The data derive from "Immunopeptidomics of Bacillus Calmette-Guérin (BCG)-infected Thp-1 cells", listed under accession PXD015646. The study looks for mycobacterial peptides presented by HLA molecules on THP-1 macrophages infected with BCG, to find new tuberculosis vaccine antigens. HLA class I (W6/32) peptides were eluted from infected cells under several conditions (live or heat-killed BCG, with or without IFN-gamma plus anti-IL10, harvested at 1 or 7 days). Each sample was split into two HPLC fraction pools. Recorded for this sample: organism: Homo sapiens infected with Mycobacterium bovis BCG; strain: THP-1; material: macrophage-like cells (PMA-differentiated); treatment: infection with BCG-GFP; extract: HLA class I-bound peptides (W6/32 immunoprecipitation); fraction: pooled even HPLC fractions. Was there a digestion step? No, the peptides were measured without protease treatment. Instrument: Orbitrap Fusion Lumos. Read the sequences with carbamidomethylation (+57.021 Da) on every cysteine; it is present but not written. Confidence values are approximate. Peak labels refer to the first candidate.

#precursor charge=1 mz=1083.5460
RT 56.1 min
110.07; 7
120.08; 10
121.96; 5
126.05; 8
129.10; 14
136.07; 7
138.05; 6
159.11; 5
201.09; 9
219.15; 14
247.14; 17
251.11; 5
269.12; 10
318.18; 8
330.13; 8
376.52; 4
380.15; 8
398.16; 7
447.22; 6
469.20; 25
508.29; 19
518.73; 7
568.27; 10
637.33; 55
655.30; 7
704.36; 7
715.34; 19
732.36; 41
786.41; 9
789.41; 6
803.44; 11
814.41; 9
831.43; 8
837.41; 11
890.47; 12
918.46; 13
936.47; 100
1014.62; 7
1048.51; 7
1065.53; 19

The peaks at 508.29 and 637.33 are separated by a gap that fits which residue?
They sit 129.04 apart, and that matches glutamate (E) (residue mass 129.04).

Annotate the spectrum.
  508.29 y4
  637.33 y5
  837.41 y7
  936.47 y8
  247.14 b2
  318.18 b3
  447.22 b4
  732.36 b6
  831.43 b7
  918.46 b8
  715.34 b6-NH3
  814.41 b7-NH3
  219.15 a2
  803.44 a7
  890.47 a8
  1065.53 parent-H2O
  201.09 int AE
  330.13 int AEE
  120.08 imm. F

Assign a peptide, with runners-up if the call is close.
- FVAEERVSF (prob. 0.99)

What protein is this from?
WD repeat- and FYVE domain-containing protein 4 (WDFY4, Q6ZS81, Homo sapiens), residues 1280 to 1288.

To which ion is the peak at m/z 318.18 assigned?
m/z 318.18 = b3; the first 3 residues (FVA), charge 1+.